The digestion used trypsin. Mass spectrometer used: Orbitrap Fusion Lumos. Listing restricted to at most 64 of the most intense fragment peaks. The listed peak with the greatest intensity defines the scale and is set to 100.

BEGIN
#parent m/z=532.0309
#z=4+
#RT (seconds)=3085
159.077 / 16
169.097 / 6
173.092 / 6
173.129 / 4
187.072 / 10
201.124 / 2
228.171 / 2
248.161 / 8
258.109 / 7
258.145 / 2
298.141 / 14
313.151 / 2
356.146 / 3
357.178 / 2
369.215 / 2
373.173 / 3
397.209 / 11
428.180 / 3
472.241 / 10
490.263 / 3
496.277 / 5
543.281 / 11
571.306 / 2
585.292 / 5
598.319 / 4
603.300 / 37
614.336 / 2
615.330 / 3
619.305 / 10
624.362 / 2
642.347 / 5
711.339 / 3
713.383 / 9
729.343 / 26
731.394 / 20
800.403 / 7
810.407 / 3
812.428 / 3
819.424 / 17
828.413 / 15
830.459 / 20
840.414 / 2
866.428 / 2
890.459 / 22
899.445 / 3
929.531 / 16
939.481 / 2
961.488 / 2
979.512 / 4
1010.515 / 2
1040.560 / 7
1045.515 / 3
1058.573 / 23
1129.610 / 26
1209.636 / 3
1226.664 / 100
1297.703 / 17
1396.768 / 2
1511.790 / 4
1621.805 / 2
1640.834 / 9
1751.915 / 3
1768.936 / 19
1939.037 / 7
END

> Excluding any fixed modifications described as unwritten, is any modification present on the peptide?
Nope.

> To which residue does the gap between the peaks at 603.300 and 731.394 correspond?
The gap is 128.094, which matches lysine (K), residue mass 128.095.

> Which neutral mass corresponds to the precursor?
It is 2124.094 Da, since (m/z − 1.00728) × 4 gives that value.

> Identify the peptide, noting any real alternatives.
1) DAAVKEDVAPAEVVKPEETK: firm

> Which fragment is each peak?
ion	m/z
y2	248.161
y5	603.300
y6	731.394
y7	830.459
y8	929.531
y9	1058.573
y10	1129.610
y11	1226.664
y12	1297.703
y13	1396.768
y14	1511.790
y15	1640.834
y16	1768.936
y18	1939.037
b2	187.072
b3	258.109
b4	357.178
b7	729.343
b8	828.413
b9	899.445
b18^2	939.481
y5-H2O	585.292
y6-H2O	713.383
y9-H2O	1040.560
y11-NH3	1209.636
y16-NH3	1751.915
b7-H2O	711.339
b8-H2O	810.407
a2	159.077
int. AP	169.097
int. VK	228.171
int. KE	258.145
int. PAE	298.141
int. PEE	356.146
int. KED	373.173
int. PAEV	397.209
int. VKED	472.241
int. PAEVV	496.277

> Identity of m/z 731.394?
m/z 731.394 is assigned as y6, that is, the last 6 residues (KPEETK), charge 1+.

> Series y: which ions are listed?
y2, y5, y6, y7, y8, y9, y10, y11, y12, y13, y14, y15, y16 and y18.

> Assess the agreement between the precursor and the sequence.
A theoretical m/z of 532.0310 puts the error at -0.3 ppm.